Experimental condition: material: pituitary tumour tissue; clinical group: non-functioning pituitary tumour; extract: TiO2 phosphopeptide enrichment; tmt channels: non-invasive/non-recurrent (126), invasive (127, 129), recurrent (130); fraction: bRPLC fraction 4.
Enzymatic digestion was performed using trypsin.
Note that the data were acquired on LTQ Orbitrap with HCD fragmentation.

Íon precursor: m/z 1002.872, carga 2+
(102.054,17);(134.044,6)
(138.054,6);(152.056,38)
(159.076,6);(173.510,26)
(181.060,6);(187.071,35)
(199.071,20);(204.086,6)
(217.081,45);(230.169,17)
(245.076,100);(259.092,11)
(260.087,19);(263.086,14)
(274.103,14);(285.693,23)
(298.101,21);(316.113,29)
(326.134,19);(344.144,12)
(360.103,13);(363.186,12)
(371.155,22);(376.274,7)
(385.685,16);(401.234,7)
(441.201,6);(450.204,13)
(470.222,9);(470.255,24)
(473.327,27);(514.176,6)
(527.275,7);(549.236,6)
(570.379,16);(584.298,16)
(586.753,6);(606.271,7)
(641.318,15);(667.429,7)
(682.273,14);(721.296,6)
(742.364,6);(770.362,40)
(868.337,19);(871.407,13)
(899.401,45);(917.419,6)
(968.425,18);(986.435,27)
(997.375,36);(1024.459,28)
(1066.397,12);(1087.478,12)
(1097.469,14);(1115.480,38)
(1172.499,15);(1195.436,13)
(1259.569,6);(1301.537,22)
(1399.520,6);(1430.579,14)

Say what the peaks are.
imm. E 102.054, y1 134.044, internal-GE-CO 159.076, internal-GE 187.071, internal-ES-H2O 199.071, internal-ES 217.081, tag ion 230.169, y2-H2O 245.076, internal-EE 259.092, y2 263.086, internal-SEG 274.103, internal-GEE-H2O 298.101, internal-GEE 316.113, internal-EVD-H2O 326.134, internal-EVD 344.144, y3-H2O 360.103, b3 401.234, b4-H3PO4 470.255, b5-H3PO4 527.275, b6-H3PO4 584.298, b7-H3PO4 641.318, b6 682.273, b7-H2O 721.296, b8-H3PO4 770.362, b8 868.337, b9-H3PO4 899.401, b10-H3PO4 986.435, b9 997.375, b10-H2O 1066.397, b11-H3PO4 1115.480, b12-H3PO4 1172.499, b11-H2O 1195.436, b13-H3PO4 1301.537, b13 1399.520, b14-H3PO4 1430.579

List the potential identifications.
  (+229.16)-GGGS(+79.97)GGGEESEGEEVDED, 99%

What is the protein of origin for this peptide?
Transcriptional regulator protein Pur-beta (PURB, Q96QR8), residues 295 to 312.

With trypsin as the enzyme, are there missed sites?
No missed sites.

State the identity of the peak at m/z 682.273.
Identity of m/z 682.273: b6 - the first 6 residues (GGGSGG), charge 1+.

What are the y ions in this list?
y1 and y2.